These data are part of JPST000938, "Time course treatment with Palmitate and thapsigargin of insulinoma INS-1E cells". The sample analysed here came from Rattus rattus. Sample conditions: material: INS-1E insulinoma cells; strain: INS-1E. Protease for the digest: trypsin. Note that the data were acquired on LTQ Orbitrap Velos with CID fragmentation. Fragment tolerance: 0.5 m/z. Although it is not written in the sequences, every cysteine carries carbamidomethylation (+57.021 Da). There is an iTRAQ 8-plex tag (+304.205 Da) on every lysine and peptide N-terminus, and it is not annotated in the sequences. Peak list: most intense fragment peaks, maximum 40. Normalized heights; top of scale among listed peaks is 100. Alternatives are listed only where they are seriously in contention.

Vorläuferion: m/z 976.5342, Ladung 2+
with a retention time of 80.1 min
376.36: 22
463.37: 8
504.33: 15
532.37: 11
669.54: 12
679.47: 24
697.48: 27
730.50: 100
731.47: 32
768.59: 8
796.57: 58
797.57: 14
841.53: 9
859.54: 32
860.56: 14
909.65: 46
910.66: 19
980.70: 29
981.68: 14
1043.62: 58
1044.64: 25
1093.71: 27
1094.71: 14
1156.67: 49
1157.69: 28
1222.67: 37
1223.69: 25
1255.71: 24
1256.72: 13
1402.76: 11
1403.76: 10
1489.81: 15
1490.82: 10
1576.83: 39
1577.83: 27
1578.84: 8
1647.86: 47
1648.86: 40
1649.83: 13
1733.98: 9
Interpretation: ASSFVLALEPELESR [almost certain, 99%]
Formula: C80[13C]7H142N21[15N]O28 | Theoretical neutral mass: 1951.0569 Da | Matched intensity: 89% | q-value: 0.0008 | Protein: Dolichyl-diphosphooligosaccharide--protein glycosyltransferase subunit 1 (Rpn1, P07153)
Peak annotations:
| m/z | ion |
|---|---|
| 376.36 | b1 |
| 463.37 | b2 |
| 504.33 | y4 |
| 532.37 | b3-H2O |
| 669.54 | a4 |
| 679.47 | b4-H2O |
| 697.48 | b4 |
| 730.50 | y6 |
| 731.47 | y6 M+1 |
| 768.59 | a5 |
| 796.57 | b5 |
| 797.57 | b5 M+1 |
| 841.53 | y7-H2O |
| 859.54 | y7 |
| 860.56 | y7 M+1 |
| 909.65 | b6 |
| 910.66 | b6 M+1 |
| 980.70 | b7 |
| 981.68 | b7 M+1 |
| 1043.62 | y9 |
| 1044.64 | y9 M+1 |
| 1093.71 | b8 |
| 1094.71 | b8 M+1 |
| 1156.67 | y10 |
| 1157.69 | y10 M+1 |
| 1222.67 | b9 |
| 1223.69 | b9 M+1 |
| 1255.71 | y11 |
| 1256.72 | y11 M+1 |
| 1402.76 | y12 |
| 1403.76 | y12 M+1 |
| 1489.81 | y13 |
| 1490.82 | y13 M+1 |
| 1576.83 | y14 |
| 1577.83 | y14 M+1 |